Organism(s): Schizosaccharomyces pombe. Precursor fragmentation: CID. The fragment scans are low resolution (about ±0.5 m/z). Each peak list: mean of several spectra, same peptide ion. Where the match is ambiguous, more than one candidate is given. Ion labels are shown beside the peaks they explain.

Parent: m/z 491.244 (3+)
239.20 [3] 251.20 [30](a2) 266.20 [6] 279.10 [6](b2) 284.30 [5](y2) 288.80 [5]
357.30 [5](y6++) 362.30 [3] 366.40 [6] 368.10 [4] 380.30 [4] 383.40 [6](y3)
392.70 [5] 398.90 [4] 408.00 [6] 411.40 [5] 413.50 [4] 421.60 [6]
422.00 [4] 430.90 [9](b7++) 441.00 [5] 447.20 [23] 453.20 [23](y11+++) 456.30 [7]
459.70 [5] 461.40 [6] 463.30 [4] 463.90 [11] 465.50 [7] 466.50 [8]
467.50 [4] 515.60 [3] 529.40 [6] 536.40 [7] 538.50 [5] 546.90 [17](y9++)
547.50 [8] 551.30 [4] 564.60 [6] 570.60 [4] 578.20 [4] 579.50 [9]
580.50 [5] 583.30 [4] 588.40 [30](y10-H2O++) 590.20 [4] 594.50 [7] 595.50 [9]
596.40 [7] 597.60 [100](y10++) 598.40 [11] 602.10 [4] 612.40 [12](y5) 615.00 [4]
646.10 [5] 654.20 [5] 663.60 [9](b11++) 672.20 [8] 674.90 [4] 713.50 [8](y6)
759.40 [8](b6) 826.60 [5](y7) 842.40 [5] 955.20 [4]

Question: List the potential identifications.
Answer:
1. DYTHELTQTVHK, probability 99%

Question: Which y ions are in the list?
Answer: y2, y3, y5, y6, y7, y9, y10 and y11.

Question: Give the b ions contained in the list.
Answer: b2, b6, b7 and b11.

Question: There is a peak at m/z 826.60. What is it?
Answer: Peak at m/z 826.60, assigned y7: the last 7 residues (LTQTVHK), charge 1+.

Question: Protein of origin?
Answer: SAGA complex subunit Sgf11 (sgf11, Q5FC18), residues 20 to 31.